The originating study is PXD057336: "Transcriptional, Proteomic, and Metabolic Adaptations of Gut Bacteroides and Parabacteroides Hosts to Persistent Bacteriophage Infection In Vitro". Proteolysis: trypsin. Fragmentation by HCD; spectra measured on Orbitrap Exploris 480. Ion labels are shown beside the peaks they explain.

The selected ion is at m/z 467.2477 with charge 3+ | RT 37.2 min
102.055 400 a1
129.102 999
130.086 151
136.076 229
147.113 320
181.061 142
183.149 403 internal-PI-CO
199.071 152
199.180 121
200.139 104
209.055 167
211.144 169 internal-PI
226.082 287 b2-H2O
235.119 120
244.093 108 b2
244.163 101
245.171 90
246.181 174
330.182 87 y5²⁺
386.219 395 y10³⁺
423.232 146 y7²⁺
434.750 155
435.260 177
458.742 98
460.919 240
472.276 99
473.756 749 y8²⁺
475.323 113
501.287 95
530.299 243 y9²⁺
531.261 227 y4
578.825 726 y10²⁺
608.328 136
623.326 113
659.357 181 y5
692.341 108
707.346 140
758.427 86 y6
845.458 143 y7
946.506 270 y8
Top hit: ENPITSVKNQNR
Assignment confidence: 0.99
Elemental formula: C57H98N20O21; Error: -0.2 ppm; Cleavages seen: 7 of 11; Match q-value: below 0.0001; Neutral mass: 1398.721 Da; Residues whose order the peaks leave open: E1-N2, N9-R12